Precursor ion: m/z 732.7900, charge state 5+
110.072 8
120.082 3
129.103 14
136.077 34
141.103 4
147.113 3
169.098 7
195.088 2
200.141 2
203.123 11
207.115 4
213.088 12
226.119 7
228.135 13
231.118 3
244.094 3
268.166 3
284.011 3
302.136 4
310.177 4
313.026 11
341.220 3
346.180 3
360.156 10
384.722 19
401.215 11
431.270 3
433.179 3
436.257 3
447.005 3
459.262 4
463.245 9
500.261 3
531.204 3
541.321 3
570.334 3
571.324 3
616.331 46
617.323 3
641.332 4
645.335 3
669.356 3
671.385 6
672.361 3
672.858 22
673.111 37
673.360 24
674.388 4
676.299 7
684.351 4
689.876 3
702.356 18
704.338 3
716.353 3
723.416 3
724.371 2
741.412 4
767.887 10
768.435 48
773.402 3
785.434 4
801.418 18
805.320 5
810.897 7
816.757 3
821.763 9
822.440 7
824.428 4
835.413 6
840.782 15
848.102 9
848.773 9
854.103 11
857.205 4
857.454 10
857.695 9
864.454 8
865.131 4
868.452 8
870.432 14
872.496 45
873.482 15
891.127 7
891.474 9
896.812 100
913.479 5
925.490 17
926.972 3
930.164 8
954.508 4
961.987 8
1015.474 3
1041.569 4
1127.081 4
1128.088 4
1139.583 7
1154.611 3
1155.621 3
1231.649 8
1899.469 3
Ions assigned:
mz,ion
147.113,y1 +K
541.321,y4 +EHK
672.361,y5 +M
785.434,y6 +I
913.479,y7 +Q
1041.569,y8 +Q
961.987,y16^2
684.351,y17^3 +K
1127.081,y19^2 +TT
821.763,y21^3 +PL
840.782,y22^3 +G
864.454,y23^3 +A
896.812,y24^3 +P
231.118,b2 +MV
433.179,b4 +SD
645.335,b6 +VL
702.356,b7 +G
801.418,b8 +V
873.482,b26^3
129.103,y1-H2O
203.123,a2
226.119,internal PAG
228.135,internal GVA
268.166,internal AVP
302.136,internal VSD
341.220,internal LGVA
436.257,internal PAGPL
110.072,H immonium
136.077,Y immonium
673.360,y5 isotope
Rank 1: MVSDVLGVAVPAGPLTTKPDYAGHQLQQIMEHKK selected as M+1
Probability correct: 90%
Also possible: nothing close
Mods: none
Molecular formula: C162H264N44O48S2
Intensity explained: 38%
Protein match: Snurportin-1 (SNUPN, O95149)
Protein positions: 281-314

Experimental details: Source species: Homo sapiens. Ion dissociation was performed by HCD.